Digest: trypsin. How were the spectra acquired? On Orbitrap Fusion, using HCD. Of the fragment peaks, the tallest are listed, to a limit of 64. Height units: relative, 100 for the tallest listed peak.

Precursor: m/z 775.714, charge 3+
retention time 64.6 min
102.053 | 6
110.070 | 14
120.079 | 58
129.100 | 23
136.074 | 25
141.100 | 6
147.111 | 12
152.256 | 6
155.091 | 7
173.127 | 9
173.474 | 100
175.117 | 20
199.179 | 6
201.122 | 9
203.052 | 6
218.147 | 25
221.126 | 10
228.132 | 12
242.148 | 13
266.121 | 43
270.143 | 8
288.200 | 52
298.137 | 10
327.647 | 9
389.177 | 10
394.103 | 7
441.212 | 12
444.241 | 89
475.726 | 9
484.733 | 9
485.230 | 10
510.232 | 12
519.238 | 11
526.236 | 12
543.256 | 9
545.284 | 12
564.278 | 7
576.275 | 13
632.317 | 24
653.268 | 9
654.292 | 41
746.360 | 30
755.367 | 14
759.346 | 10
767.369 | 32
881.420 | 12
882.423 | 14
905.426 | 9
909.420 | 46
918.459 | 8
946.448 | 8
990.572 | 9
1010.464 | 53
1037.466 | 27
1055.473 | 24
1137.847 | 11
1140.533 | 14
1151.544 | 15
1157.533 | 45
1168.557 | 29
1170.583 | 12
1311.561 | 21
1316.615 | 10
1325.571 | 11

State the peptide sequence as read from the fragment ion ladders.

For precursor m/z 775.714 and charge 3+: neutral mass 2324.120 Da.

The y ladder begins at 19.018 (water plus a proton) and is read from the C-terminus:
y1 147.111: +128.093 = K
y2 218.147: +71.036 = A
y4 444.241: +226.094 = tentatively E + P, order unknown
y5 545.284: +101.043 = T
y6 632.317: +87.033 = S
y7 746.360: +114.043 = N
y8 909.420: +163.060 = Y
y9 1010.464: +101.044 = T
y10 1157.533: +147.069 = F
Difference between MH+ and the last y ion: 1167.59 = a stretch of undetermined residues

b series, read from the N-terminus, beginning at a proton (1.007):
b2 266.121: +265.114 = tentatively H + Q, order unknown
b4 526.236: +260.115 = tentatively L/I + M(+15.99), or P + Y, order unknown
b5 654.292: +128.056 = Q
b6 767.369: +113.077 = L/I
b7 881.420: +114.051 = N
b9 1055.473: +174.053 = perhaps S + S
b10 1168.557: +113.084 = L/I

Putting the steps together: <265.114><260.115>QLN<174.053>LFTYNST<226.094>AK. This is not a full sequence. I and L are not distinguished.

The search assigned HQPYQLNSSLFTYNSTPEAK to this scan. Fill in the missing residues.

265.114 Da is HQ, whose residues add up to 265.117.
260.115 Da is PY, whose residues add up to 260.116.
174.053 Da is SS, whose residues add up to 174.064.
226.094 Da is PE, whose residues add up to 226.095.
The whole peptide comes to 2324.107 Da, against 2324.120 measured.

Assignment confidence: 99%
Peak assignments: 102.053 immonium E, 110.070 immonium H, 120.079 immonium F, 129.100 y1-H2O, 136.074 immonium Y, 147.111 y1, 201.122 y2-NH3, 218.147 y2, 228.132 internal LN, 242.148 internal QL, 266.121 b2, 298.137 internal PEA, 327.647 b5++, 389.177 internal QPY, 441.212 b7++, 444.241 y4, 475.726 b8-H2O++, 484.733 b8++, 485.230 b8++ 13C, 519.238 b9-H2O++, 526.236 b4, 545.284 y5, 576.275 b10-NH3++, 632.317 y6, 654.292 b5, 746.360 y7, 767.369 b6, 881.420 b7, 882.423 b7 13C, 909.420 y8, 1010.464 y9, 1037.466 b9-H2O, 1055.473 b9, 1151.544 b10-NH3, 1157.533 y10, 1168.557 b10